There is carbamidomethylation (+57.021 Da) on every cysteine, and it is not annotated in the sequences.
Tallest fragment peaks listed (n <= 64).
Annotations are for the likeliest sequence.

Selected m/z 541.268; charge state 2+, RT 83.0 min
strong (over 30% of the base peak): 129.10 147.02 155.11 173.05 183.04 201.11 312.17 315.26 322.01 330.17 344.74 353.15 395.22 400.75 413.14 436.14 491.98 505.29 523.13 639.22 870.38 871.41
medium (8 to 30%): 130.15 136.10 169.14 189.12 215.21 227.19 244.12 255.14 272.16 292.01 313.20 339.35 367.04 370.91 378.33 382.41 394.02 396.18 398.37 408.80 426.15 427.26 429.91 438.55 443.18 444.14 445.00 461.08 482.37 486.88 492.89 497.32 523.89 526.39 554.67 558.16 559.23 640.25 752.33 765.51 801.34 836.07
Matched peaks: y5 639.22 | b3-H2O 312.17 | b2 201.11 | y3-H3PO4 315.26 | b2-H2O 183.04 | b3 330.17 | y1 147.02 | y8-H3PO4 870.38 | y1-H2O 129.10 | a2 173.05 | parent-H3PO4^2+ 491.98 | y3 413.14 | y4-H3PO4 444.14 | b4 443.18 | y5 M+1 640.25 | y6 752.33
ID: LSEIPES[Phospho]VK (prob. 99%)
Elemental formula: C44H77N10O19P
Theoretical neutral mass: 1080.5104 Da
Intensity explained: 38%
Cleavages seen: 5 of 8
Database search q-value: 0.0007
Protein match: Serine/threonine protein kinase KIN1 (KIN1, P13185)

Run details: The sample was obtained from Saccharomyces cerevisiae. The proteins had been digested by trypsin. Tandem mass spectra were obtained on Orbitrap Fusion Lumos. Fragments were measured at unit resolution, so match them within 0.5 m/z.